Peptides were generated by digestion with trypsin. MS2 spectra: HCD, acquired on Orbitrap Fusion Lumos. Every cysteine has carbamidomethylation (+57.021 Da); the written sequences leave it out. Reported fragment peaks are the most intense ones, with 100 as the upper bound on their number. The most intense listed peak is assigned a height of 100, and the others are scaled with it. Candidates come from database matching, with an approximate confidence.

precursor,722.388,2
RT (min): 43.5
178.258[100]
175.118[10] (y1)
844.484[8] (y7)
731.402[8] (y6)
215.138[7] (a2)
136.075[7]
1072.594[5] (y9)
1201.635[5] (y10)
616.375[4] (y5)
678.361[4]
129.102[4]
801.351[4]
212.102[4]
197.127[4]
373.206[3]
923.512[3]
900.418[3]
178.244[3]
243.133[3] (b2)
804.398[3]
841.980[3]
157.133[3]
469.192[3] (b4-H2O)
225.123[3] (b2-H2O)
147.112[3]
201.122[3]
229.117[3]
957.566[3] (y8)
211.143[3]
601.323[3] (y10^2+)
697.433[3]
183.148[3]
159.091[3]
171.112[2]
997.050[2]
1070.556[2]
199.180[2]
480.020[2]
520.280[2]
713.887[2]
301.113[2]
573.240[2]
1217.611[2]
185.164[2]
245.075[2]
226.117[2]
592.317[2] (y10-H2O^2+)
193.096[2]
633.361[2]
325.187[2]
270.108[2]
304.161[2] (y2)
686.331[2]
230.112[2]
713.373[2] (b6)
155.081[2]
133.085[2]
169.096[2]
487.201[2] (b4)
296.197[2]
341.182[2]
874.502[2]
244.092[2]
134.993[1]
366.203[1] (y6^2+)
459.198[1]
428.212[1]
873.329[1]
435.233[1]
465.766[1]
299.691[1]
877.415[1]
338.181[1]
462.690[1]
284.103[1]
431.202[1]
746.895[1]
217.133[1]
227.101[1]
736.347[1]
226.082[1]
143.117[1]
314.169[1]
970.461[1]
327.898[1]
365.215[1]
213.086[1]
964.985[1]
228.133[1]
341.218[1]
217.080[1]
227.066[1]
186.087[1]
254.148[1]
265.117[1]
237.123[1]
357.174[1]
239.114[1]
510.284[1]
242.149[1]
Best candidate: ELEDLLDALKER - confident
PTMs: none
Intensity explained: 21%
Cleavages seen: 8 of 11
Measured neutral mass: 1442.761 Da
Residues the ladder does not order: E1-L2, A8-K10